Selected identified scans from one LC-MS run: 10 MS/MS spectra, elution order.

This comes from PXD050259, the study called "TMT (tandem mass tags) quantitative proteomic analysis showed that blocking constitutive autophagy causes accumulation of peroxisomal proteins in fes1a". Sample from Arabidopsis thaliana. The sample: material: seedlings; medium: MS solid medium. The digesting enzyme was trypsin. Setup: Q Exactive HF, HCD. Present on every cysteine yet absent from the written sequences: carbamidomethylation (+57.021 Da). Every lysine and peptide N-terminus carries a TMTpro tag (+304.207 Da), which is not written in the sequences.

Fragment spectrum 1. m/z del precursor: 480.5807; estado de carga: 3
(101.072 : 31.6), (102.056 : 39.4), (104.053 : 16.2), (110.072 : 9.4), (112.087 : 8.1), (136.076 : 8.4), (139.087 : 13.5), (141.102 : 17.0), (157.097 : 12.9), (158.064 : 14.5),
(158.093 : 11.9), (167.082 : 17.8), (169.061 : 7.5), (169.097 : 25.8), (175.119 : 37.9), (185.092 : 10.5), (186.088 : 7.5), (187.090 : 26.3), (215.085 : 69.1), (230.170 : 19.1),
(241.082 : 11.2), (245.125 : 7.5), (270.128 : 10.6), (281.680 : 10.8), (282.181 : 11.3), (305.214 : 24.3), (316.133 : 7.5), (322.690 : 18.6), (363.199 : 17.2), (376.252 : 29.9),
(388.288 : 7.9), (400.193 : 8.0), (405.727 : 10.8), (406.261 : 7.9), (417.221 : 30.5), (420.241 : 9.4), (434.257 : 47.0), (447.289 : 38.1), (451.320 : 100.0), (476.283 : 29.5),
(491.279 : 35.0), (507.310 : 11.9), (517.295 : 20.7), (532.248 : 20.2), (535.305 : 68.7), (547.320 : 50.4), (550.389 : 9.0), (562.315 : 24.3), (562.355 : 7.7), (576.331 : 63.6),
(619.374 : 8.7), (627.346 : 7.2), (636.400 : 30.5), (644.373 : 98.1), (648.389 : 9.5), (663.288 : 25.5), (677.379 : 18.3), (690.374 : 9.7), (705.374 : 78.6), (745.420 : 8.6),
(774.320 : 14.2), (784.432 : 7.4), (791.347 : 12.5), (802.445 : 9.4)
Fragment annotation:
- 101.07: immonium Q
- 102.06: immonium E
- 104.05: immonium M
- 112.09: immonium R-NH3
- 158.09: y1-NH3+
- 175.12: y1+
- 305.21: cleaved tag
- 400.19: y3-NH3+
- 406.26: a1+
- 417.22: y3+
- 434.26: b1+
- 507.31: a2+
- 517.30: b2-H2O+
- 532.25: y4+
- 535.31: b2+
- 648.39: b3+
- 663.29: y5+
- 774.32: y6-NH3+
- 791.35: y6+
Matches: {"ETIQMDQNR at M+1": "confident"}

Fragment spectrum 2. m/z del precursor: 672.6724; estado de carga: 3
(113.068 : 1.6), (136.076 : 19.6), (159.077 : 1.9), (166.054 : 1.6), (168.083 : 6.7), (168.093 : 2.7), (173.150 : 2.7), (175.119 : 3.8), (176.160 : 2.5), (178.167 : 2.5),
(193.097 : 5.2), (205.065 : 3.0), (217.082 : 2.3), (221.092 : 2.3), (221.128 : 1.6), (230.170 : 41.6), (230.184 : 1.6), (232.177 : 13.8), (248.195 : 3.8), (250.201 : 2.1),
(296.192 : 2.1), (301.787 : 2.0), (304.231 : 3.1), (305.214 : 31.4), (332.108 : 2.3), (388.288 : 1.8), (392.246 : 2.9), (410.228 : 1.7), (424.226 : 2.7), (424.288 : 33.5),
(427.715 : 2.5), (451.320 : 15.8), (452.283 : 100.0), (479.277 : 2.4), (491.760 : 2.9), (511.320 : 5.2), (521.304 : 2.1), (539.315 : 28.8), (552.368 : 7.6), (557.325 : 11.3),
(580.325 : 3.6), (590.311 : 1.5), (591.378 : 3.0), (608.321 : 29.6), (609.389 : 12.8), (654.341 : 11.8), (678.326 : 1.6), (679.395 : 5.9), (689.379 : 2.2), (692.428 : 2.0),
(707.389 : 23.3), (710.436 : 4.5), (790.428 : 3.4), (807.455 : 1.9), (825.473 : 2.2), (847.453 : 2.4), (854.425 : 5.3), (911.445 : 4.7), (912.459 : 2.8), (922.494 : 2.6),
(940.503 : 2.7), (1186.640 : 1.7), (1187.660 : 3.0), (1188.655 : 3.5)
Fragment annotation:
- 136.08: immonium Y
- 296.19: y3-H2O++
- 305.21: cleaved tag
- 332.11: internal-DDT
- 392.25: b1+
- 451.32: y1+
- 479.28: b2+
- 552.37: y2+
- 580.33: a3+
- 590.31: b3-H2O+
- 591.38: y3-H2O+
- 608.32: b3+
- 609.39: y3+
- 679.40: a4+
- 689.38: b4-H2O+
- 692.43: y4-H2O+
- 707.39: b4+
- 710.44: y4+
- 790.43: b5-CH4SO+
- 807.46: y5-H2O+
- 847.45: b6-CH4SO+
- 854.43: b5+
- 911.45: b6+
Matches: {"SSEVM[+15.9949]GYDDTGTK at M+2": "confident"}

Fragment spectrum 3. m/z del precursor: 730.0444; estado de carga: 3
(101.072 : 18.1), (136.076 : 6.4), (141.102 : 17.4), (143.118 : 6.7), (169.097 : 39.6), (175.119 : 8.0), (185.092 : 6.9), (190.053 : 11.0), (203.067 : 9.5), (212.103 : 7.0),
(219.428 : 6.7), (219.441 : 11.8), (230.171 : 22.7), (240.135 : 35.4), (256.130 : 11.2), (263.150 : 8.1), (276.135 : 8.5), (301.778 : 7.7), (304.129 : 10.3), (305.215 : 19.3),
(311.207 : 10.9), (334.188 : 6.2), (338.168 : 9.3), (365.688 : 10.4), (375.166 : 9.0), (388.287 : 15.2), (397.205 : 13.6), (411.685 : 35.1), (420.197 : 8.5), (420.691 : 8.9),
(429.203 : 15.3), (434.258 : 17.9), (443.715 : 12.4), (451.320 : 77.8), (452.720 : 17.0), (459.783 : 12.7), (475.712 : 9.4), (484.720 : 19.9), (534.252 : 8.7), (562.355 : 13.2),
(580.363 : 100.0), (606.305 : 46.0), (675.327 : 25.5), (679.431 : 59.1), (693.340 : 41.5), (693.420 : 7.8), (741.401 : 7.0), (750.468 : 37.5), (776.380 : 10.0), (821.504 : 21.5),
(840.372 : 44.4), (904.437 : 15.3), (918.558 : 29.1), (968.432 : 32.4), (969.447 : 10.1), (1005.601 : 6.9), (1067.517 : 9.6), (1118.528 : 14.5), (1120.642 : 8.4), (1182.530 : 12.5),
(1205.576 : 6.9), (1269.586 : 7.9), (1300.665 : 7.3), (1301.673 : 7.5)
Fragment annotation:
- 101.07: immonium Q
- 141.10: internal-PA-CO
- 169.10: internal-PA
- 185.09: internal-SP
- 203.07: internal-DS
- 240.14: internal-PAA
- 256.13: internal-SPA
- 305.22: cleaved tag
- 434.26: b1+
- 451.32: y1+
- 459.78: y6++
- 562.36: y2-H2O+
- 580.36: y2+
- 606.31: b3+
- 675.33: b4-H2O+
- 679.43: y3+
- 693.34: b4+
- 750.47: y4+
- 776.38: b5-CH4SO+
- 821.50: y5+
- 840.37: b5+
- 904.44: b6-CH4SO+
- 918.56: y6+
- 968.43: b6+
- 1118.53: b8-CH4SO+
- 1182.53: b8+
Matches: {"EGDSM[+15.9949]QVDSPAAVEK at M+1": "confident"}

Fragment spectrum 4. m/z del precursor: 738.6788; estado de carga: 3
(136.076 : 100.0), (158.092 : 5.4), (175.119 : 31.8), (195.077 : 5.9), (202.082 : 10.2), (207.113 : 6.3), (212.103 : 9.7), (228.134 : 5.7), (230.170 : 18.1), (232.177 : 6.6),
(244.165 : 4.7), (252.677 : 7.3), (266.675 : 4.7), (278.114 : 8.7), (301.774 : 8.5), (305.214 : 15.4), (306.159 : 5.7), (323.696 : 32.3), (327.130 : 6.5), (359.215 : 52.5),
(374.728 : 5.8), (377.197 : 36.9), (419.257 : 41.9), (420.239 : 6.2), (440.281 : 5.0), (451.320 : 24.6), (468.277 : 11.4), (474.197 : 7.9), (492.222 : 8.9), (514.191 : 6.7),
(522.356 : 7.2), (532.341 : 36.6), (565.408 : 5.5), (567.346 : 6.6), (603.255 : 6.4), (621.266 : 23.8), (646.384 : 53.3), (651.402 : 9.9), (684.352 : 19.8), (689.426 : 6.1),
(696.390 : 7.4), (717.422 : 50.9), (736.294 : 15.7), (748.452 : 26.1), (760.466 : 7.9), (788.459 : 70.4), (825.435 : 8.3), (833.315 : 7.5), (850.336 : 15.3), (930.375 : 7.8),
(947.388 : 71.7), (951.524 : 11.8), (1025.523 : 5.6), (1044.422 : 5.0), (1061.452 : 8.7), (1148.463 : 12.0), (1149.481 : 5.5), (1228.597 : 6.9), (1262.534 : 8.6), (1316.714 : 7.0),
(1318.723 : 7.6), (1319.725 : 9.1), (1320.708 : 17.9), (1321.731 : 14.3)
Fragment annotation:
- 136.08: immonium Y
- 158.09: y1-NH3+
- 175.12: y1+
- 202.08: internal-NS
- 212.10: internal-NP
- 228.13: internal-IN
- 278.11: internal-YN
- 305.21: cleaved tag
- 306.16: y2+
- 327.13: internal-PND
- 377.20: y3+
- 419.26: b1+
- 474.20: y8++
- 492.22: y4+
- 532.34: b2+
- 603.26: y5-H2O+
- 621.27: y5+
- 646.38: b3+
- 689.43: a4+
- 717.42: b4+
- 736.29: y6+
- 760.47: a5+
- 788.46: b5+
- 833.32: y7-NH3+
- 850.34: y7+
- 947.39: y8+
- 951.52: b6+
- 1148.46: y10+
Matches: {"NINAAYNSNPNDEDAMR at M+1": "probable"}

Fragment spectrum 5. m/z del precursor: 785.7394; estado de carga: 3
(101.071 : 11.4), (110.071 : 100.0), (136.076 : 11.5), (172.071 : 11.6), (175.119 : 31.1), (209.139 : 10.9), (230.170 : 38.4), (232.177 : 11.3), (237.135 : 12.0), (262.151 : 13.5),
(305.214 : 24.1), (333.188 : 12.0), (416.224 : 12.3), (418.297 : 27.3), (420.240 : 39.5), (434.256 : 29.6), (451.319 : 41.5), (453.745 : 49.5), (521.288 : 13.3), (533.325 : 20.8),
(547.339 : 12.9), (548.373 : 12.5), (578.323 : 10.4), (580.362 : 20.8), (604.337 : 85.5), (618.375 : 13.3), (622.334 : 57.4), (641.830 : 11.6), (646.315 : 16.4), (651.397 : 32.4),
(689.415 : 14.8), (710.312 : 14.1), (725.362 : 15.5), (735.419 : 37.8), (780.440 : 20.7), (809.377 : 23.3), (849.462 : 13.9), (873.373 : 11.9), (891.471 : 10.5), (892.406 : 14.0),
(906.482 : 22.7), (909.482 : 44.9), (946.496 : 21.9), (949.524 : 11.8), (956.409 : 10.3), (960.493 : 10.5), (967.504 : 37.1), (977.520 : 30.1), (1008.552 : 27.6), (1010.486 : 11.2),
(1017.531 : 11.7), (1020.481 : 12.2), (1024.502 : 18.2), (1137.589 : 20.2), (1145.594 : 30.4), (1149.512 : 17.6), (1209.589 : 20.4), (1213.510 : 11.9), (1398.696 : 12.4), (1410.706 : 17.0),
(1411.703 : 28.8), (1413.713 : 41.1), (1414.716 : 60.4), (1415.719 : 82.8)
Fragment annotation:
- 101.07: immonium Q
- 110.07: immonium H
- 305.21: cleaved tag
- 418.30: b1+
- 451.32: y1+
- 578.32: b2+
- 580.36: y2+
- 651.40: y3+
- 725.36: b3+
- 780.44: y4+
- 891.47: y5-H2O+
- 909.48: y5+
- 946.50: b6-CH4SO+
- 1008.55: y6+
- 1010.49: b6+
- 1017.53: b7-CH4SO+
- 1145.59: b8-CH4SO+
- 1209.59: b8+
Matches: {"ICM[+15.9949]LGDAQHVEEAEK at M+1": "confident"}

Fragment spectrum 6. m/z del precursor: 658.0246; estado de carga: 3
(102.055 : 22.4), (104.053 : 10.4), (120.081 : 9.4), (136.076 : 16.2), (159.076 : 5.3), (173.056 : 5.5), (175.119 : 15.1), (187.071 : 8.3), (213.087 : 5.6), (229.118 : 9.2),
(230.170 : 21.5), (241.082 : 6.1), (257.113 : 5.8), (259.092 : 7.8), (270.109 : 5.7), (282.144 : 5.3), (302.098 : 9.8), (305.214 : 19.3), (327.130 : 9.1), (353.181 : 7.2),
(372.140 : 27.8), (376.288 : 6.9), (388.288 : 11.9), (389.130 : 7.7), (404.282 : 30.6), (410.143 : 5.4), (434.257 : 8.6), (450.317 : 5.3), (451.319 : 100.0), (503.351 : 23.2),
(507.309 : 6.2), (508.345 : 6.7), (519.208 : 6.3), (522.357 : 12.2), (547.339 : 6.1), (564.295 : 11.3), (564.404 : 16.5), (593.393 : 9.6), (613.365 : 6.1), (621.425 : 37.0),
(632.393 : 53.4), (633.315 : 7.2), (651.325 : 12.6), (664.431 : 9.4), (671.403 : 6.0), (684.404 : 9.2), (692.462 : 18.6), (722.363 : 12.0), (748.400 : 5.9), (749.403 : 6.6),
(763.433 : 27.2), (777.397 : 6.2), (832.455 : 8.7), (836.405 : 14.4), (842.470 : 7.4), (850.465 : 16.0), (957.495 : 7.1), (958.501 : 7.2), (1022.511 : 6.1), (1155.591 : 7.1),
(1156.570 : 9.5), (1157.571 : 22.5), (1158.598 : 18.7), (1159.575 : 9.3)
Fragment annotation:
- 102.06: immonium E
- 104.05: immonium M
- 159.08: internal-GE-CO
- 173.06: internal-N[+0.9840]G
- 187.07: internal-GE
- 229.12: internal-VE
- 241.08: internal-EE-H2O
- 259.09: internal-EE
- 302.10: internal-N[+0.9840]GE
- 305.21: cleaved tag
- 376.29: a1+
- 389.13: internal-SN[+0.9840]GE
- 404.28: b1+
- 451.32: y1+
- 503.35: b2+
- 564.40: y2+
- 621.43: y3+
- 632.39: b3+
- 692.46: y4+
- 763.43: b4+
- 832.46: b5-H2O+
- 850.47: b5+
- 1022.51: b7+
Matches: {"VVEMSN[+0.9840]GEEAGIK": "probable"}

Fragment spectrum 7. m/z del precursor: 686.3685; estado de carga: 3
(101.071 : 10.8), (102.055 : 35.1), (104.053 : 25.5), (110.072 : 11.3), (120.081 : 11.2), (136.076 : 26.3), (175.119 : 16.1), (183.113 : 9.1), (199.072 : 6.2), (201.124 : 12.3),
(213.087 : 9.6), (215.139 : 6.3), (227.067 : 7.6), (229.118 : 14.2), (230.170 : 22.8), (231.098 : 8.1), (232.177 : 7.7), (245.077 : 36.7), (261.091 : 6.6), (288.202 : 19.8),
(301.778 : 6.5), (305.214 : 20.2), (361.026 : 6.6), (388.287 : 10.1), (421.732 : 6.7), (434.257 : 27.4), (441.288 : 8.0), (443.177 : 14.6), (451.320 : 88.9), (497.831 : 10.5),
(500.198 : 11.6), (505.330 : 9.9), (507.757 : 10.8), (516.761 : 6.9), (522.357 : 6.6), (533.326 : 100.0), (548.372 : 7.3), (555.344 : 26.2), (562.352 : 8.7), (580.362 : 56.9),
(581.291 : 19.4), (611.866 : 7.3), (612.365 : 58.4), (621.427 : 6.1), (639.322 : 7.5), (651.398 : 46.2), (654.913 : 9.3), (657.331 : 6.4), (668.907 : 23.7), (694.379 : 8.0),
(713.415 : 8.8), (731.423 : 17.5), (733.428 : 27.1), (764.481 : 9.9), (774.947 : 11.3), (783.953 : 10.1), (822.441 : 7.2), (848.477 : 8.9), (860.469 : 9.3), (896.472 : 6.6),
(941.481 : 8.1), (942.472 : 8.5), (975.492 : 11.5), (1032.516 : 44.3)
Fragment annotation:
- 102.06: immonium E
- 104.05: immonium M
- 213.09: internal-TE-H2O
- 227.07: internal-ED-H2O
- 231.10: internal-TE
- 245.08: internal-ED
- 261.09: internal-ME
- 305.21: cleaved tag
- 434.26: b1+
- 443.18: internal-PTED
- 451.32: y1+
- 500.20: internal-PTEDG
- 505.33: a2+
- 533.33: b2+
- 562.35: y2-H2O+
- 580.36: y2+
- 612.37: b3-H2O+
- 651.40: y3+
- 713.42: b4-H2O+
- 731.42: b4+
- 764.48: y4+
- 860.47: b5+
- 975.49: b6+
- 1032.52: b7+
Matches: {"EVPTEDGMELAEK at M+1": "confident"}

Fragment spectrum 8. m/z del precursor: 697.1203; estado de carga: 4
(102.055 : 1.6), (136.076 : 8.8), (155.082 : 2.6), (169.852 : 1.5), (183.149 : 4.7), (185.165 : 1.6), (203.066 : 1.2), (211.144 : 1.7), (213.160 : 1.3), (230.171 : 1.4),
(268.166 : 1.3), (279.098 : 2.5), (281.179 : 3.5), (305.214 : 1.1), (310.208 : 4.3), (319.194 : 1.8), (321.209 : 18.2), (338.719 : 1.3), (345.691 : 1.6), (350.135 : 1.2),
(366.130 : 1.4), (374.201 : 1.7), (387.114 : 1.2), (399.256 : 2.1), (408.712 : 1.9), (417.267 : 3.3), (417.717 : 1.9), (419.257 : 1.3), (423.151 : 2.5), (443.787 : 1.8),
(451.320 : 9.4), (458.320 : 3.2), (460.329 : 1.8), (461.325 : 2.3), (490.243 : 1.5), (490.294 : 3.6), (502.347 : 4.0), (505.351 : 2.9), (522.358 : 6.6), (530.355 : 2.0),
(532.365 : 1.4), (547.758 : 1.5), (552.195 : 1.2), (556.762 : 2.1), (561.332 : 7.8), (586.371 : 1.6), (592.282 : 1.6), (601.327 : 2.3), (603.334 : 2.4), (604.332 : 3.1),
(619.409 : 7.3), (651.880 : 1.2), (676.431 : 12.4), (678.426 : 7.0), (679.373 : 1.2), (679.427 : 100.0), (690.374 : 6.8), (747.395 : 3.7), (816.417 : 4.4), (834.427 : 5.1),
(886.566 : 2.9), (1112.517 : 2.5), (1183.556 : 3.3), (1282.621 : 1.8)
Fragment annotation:
- 102.06: immonium E
- 136.08: immonium Y
- 268.17: internal-PIG
- 305.21: cleaved tag
- 310.21: y3++
- 338.72: y4++
- 350.14: internal-YDA
- 366.13: internal-SYD
- 419.26: b1+
- 423.15: internal-GSYD
- 443.79: y6++
- 451.32: y1+
- 490.29: b2+
- 522.36: y2+
- 561.33: b3+
- 619.41: y3+
- 676.43: y4+
- 690.37: b4+
- 747.40: b5+
- 816.42: b6-H2O+
- 834.43: b6+
- 886.57: y6+
- 1112.52: b8+
- 1183.56: b9+
- 1282.62: b10+
Matches: {"NAAEGSYDAVIVDSSDPIGPAK at M+1": "confident"}

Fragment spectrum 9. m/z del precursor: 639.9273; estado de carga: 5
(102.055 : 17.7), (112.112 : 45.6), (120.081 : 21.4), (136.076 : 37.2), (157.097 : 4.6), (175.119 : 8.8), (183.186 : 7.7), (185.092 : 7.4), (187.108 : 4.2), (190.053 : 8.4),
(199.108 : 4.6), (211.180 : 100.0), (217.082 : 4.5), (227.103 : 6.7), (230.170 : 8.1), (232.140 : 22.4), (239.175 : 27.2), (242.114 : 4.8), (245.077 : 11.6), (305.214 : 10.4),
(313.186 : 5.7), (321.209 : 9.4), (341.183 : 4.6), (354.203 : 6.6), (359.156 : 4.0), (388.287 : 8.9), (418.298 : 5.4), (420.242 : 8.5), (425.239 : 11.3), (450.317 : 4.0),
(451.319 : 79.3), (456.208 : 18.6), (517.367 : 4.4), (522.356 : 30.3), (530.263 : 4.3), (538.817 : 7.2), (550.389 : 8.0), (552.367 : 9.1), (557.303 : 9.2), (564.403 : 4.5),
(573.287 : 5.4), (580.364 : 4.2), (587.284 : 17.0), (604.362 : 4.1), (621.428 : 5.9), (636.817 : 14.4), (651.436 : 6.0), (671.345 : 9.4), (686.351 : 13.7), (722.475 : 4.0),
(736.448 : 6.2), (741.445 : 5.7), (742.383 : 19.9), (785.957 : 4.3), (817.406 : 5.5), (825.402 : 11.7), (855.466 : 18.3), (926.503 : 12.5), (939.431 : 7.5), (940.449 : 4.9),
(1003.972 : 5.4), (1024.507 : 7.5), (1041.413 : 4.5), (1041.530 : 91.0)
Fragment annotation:
- 102.06: immonium E
- 120.08: immonium F
- 136.08: immonium Y
- 242.11: internal-PSG
- 305.21: cleaved tag
- 313.19: internal-NVV
- 341.18: internal-PSGV
- 359.16: internal-SGVD
- 420.24: b1+
- 451.32: y1+
- 456.21: internal-PSGVD
- 522.36: y2+
- 530.26: b7++
- 538.82: y8++
- 587.28: b8++
- 621.43: y3+
- 636.82: b9++
- 686.35: b10++
- 736.45: y4+
- 817.41: b12++
- 825.40: b5+
- 939.43: b14++
Matches: {"N[+0.9840]NAGYPHNVVFDEDEIPSGVDVAK": "probable"}

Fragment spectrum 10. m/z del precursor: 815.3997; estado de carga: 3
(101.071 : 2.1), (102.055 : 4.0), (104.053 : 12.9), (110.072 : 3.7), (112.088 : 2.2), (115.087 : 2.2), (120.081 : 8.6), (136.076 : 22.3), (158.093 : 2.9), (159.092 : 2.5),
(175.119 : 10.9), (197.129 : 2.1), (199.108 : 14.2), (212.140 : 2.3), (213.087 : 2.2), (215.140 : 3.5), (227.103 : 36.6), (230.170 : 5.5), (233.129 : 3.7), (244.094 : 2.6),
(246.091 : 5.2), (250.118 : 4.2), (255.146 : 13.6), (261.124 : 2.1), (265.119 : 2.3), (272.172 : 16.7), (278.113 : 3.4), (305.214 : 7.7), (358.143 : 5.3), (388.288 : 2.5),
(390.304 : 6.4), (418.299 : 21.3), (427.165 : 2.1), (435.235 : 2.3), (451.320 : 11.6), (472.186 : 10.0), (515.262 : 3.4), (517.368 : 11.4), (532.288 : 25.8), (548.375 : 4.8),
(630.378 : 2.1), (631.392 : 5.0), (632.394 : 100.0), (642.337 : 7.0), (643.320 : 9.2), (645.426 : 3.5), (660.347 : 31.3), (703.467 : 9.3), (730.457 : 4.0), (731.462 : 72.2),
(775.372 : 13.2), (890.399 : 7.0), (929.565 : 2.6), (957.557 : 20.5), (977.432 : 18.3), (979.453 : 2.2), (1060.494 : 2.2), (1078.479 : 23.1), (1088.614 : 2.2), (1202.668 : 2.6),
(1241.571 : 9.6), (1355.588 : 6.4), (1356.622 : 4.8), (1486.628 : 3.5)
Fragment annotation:
- 101.07: immonium Q
- 102.06: immonium E
- 104.05: immonium M
- 112.09: immonium R-NH3
- 136.08: immonium Y
- 158.09: y1-NH3+
- 175.12: y1+
- 197.13: internal-VP
- 199.11: internal-PE-CO
- 227.10: internal-PE
- 233.13: internal-PY-CO
- 244.09: internal-DQ
- 246.09: internal-MN
- 250.12: internal-NY-CO
- 255.15: y2-NH3+
- 261.12: internal-PY
- 265.12: internal-YT
- 272.17: y2+
- 278.11: internal-NY
- 305.21: cleaved tag
- 358.14: internal-PEM
- 390.30: a1+
- 418.30: b1+
- 435.24: y3+
- 472.19: internal-PEMN
- 515.26: y4-NH3+
- 517.37: b2+
- 532.29: y4+
- 632.39: b3+
- 643.32: y5-NH3+
- 660.35: y5+
- 703.47: a4+
- 731.46: b4+
- 775.37: y6+
- 890.40: y7+
- 929.57: a6+
- 957.56: b6+
- 977.43: y8+
- 1078.48: y9+
- 1355.59: y11+
- 1486.63: y12+
Matches: {"LVDVPEMNYTSDDQPYPR at M+1": "confident"}